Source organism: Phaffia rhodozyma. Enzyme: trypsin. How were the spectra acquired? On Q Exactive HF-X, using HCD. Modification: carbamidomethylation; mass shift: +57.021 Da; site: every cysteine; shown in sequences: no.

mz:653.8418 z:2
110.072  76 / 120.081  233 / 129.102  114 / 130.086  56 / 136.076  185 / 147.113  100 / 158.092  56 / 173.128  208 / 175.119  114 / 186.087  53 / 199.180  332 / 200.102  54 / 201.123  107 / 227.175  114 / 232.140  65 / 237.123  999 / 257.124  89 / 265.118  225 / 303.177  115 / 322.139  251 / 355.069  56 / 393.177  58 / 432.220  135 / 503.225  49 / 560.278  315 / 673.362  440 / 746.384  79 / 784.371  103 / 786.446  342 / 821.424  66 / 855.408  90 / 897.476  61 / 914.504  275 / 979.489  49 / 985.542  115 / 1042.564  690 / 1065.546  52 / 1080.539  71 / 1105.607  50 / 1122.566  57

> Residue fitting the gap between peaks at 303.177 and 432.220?
The two peaks differ by 129.043; this matches glutamate (E), residue mass 129.043.

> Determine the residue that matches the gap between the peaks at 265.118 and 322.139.
The residue matching the gap of 57.021 is glycine (G), residue mass 57.021.

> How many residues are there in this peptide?
It has 12 residues.

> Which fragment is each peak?
ion	m/z
y1 +R	175.12
y2 +G	232.14
y3 +A	303.18
y4 +E	432.22
y5 +Q	560.28
y6 +I	673.36
y7 +L	786.45
y8 +Q	914.50
y9 +A	985.54
y10 +G	1042.56
b2 +TY	265.12
b3 +G	322.14
b4 +A	393.18
y1-NH3	158.09
y8-NH3	897.48
b5-H2O	503.23
a2	237.12
internal-LI-CO	199.18
internal-AQ	200.10
internal-LI	227.18
internal-GAQ	257.12
imm. Y	136.08

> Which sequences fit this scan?
TYGAQLIQEAGR
Estimated confidence: 0.99

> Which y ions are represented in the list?
y1, y2, y3, y4, y5, y6, y7, y8, y9 and y10.

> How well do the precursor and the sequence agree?
The mass error is +1.0 ppm, as the calculated m/z is 653.8411.

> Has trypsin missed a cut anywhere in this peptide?
Count: 0.